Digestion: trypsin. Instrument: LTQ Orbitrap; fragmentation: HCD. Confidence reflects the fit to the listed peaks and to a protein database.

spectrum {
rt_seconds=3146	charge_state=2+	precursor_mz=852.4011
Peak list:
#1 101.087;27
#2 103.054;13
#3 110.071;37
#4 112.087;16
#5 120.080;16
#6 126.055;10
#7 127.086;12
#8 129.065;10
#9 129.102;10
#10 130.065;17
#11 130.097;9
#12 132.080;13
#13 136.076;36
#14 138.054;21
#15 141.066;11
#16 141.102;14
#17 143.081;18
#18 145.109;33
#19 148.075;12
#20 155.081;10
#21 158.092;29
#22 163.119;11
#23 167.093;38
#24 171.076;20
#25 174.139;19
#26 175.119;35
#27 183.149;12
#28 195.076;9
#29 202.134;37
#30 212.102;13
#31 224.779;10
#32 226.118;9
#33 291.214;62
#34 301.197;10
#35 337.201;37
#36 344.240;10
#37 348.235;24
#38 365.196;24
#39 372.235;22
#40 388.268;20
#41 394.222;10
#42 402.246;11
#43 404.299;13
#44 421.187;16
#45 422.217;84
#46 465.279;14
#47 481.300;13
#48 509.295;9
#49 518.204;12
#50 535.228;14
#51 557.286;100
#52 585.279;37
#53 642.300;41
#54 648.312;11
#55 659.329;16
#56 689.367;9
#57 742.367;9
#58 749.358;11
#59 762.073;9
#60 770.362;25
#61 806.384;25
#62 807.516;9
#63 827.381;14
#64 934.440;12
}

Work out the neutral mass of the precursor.
The calculation (m/z − 1.00728) × 2 returns 1702.788 Da.

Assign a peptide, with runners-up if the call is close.
[iTRAQ4plex]-GYGYGQGAGTLNMDR
ID confidence: 0.99

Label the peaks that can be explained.
y_1 (175.119), y_3 (421.187), y_4 (535.228), y_5 (648.312), y_6 (749.358), y_7 (806.384), y_9 (934.440), b_1 (202.134), b_2 (365.196), b_3 (422.217), b_4 (585.279), b_5 (642.300), b_6 (770.362), b_7 (827.381), y_1-NH3 (158.092), y_4-NH3 (518.204), a_1 (174.139), a_2 (337.201), a_3 (394.222), a_4 (557.286), a_6 (742.367), int(GA) (129.065), immonium R-NH3 (112.087), immonium Y (136.076), cleaved tag (145.109)

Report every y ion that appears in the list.
y1, y3, y4, y5, y6, y7 and y9.

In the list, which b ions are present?
b1, b2, b3, b4, b5, b6 and b7.